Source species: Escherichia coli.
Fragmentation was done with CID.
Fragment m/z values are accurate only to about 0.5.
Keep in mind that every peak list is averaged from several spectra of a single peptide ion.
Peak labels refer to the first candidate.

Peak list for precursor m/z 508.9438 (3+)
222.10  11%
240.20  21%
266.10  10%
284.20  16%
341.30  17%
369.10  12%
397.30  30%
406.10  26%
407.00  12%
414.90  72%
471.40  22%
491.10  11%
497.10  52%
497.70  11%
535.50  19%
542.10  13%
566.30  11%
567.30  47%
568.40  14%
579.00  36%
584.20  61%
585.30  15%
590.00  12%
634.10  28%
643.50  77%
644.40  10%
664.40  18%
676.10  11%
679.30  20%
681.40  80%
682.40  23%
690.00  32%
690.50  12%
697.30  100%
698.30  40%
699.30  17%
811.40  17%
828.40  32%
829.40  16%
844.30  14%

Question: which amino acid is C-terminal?
Lysine, symbol K.

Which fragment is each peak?
397.30 is y3 +IHK | 567.30 is y5 +GI | 681.40 is y6 +N | 828.40 is y7 +F | 414.90 is y7^2 | 471.40 is y8^2 +I | 535.50 is y10^2 +GA | 579.00 is y11^2 +S | 643.50 is y12^2 +E | 240.20 is b2 +Q[Gln->pyro-Glu]K | 369.10 is b3 +E | 584.20 is b6 +SGA | 697.30 is b7 +I | 844.30 is b8 +F | 690.00 is b13^2 | 266.10 is y2-H2O | 664.40 is y6-NH3 | 811.40 is y7-NH3 | 222.10 is b2-H2O | 566.30 is b6-H2O | 679.30 is b7-H2O | 284.20 is y2 or y5^2 | 341.30 is y6^2 or a3 | 568.40 is y5 iso1 | 585.30 is b6 iso1 | 682.40 is y6 iso1 | 698.30 is b7 iso1 | 829.40 is y7 iso1

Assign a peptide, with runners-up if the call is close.
* Q[Gln->pyro-Glu]KESGAIFNGIIHK, 0.99

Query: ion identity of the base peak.
m/z 697.30 is due to b7, that is, the first 7 residues (QKESGAI), charge 1+.

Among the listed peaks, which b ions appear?
b2, b3, b6, b7, b8 and b13.